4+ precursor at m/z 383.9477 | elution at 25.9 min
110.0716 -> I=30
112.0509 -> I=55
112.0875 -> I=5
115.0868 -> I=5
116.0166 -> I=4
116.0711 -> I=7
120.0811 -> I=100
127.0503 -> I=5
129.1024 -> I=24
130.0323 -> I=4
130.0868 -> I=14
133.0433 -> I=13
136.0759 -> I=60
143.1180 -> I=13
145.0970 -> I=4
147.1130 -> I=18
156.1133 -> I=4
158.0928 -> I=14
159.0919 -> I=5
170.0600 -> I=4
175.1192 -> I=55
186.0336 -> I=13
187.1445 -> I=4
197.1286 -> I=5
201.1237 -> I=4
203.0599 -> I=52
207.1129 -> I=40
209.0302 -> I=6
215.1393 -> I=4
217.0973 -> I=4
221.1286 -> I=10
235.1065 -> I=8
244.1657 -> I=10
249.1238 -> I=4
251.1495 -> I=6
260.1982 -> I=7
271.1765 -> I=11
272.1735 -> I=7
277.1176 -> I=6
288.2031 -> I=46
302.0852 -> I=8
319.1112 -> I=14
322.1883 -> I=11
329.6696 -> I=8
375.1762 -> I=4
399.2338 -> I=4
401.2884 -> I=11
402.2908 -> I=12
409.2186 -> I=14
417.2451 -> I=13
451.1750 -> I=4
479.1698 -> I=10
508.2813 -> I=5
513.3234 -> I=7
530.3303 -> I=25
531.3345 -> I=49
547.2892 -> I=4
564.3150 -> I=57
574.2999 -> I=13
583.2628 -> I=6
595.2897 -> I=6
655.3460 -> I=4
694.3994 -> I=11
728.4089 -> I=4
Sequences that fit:
1. TFNQHLHFTM[+15.9949]IK (prob. 0.90)
Modified residues: oxidation on M10
Molecular formula: C70H105N19O18S
Calculated monoisotopic mass: 1531.7606 Da
Error: +0.7 ppm
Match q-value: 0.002
Measured neutral mass: 1531.762 Da
Assignments: y1 147.1130, y2 260.1982, y4 508.2813, y5 655.3460, b2 249.1238, y1-H2O 129.1024, y1-NH3 130.0868, y6-CH4SO 728.4089, a2 221.1286, immonium H 110.0716, immonium F 120.0811

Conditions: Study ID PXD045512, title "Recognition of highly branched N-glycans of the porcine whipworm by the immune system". The sample under study is from Trichuris suis. Proteins were subjected to digestion with trypsin. Acquisition was done on Q Exactive.